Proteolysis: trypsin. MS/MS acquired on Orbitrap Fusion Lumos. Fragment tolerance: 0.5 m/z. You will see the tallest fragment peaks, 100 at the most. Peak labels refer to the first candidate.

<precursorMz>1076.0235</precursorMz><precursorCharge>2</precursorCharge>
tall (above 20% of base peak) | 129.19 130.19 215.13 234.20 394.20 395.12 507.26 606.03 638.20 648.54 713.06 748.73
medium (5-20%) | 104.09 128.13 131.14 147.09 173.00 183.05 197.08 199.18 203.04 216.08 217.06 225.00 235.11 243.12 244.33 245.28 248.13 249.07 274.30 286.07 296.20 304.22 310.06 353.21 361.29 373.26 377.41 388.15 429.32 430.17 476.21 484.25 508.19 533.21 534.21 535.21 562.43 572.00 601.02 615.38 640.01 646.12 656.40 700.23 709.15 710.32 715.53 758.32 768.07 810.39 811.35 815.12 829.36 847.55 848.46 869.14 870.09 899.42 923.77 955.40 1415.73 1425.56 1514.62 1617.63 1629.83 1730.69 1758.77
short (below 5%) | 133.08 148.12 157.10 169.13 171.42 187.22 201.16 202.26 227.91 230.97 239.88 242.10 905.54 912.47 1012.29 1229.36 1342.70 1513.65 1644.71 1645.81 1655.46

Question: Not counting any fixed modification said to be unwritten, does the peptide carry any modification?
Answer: Yes, report carbamidomethylation on C17.

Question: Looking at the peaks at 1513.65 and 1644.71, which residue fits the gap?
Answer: They sit 131.06 apart, and that matches methionine (M) (residue mass 131.04).

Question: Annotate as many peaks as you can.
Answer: [(104.09, "immonium M"), (129.19, "y(1)-H2O"), (147.09, "y(1)"), (215.13, "a(2)"), (225.00, "b(2)-H2O"), (234.20, "y(2)"), (243.12, "b(2)"), (286.07, "a(3)"), (296.20, "b(3)-H2O"), (353.21, "b(4)-H2O"), (394.20, "y(3)"), (395.12, "y(3) 13C"), (484.25, "b(5)"), (507.26, "y(4)"), (508.19, "y(4) 13C"), (638.20, "y(5)"), (810.39, "y(7)"), (905.54, "y(8)-H2O"), (1513.65, "b(14)"), (1644.71, "b(15)"), (1645.81, "b(15) 13C")]

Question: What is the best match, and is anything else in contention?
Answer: ELAGLREENESLTAMLC(cam)SK
ID confidence: 0.99
Other possibilities: n/a

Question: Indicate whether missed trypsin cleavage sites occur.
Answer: Yes: after R6 (1 in all).

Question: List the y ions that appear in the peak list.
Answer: y1, y2, y3, y4, y5 and y7.

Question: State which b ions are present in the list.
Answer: b2, b5, b14 and b15.